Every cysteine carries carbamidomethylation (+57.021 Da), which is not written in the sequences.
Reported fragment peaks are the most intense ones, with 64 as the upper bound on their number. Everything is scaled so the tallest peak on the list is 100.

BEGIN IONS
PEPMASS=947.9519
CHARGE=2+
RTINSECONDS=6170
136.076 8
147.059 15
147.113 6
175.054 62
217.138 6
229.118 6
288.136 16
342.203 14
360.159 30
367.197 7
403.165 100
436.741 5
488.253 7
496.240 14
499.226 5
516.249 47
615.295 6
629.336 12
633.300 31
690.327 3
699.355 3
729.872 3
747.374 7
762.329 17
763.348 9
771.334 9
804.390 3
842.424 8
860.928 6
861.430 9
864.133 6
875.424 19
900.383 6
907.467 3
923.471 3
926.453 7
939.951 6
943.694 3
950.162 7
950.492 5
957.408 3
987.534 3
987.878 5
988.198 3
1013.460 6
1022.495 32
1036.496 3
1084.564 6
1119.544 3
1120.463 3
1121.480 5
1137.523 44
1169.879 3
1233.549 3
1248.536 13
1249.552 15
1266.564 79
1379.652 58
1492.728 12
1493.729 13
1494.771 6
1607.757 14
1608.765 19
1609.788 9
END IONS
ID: [Carbamyl]-MLDLLEDFLEHEGYK (very strong, 99%)
PTMs: carbamylation on the N-terminus | Calculated monoisotopic mass: 1893.8819 Da | Error: +3.9 ppm | Bonds covered: 12 of 14 | Taxon: Homo sapiens | Residues the ladder does not order: L9-E10, G13-Y14
Peak assignments: 136.08 = Y immonium | 147.06 = a1 | 147.11 = y1 | 175.05 = b1 | 229.12 = internal LD | 288.14 = b2 | 342.20 = internal LDL | 367.20 = y3 | 403.17 = b3 | 488.25 = a4 | 496.24 = y4 | 516.25 = b4 | 615.30 = y5-H2O | 629.34 = b5 | 633.30 = y5 | 690.33 = y11++ | 804.39 = y13++ | 860.93 = y14++ | 861.43 = y14++ isotope | 875.42 = y7 | 1022.50 = y8 | 1137.52 = y9 | 1266.56 = y10 | 1379.65 = y11 | 1492.73 = y12 | 1493.73 = y12 isotope | 1607.76 = y13 | 1608.77 = y13 isotope

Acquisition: The biological material was derived from Homo sapiens. Experimental condition: strain: U2OS; treatment: hydroxyurea; time: 2 h; extract: His10-SUMO-2 conjugate purification (denaturing). Peptides were generated by digestion with trypsin. Peptide fragmentation: HCD.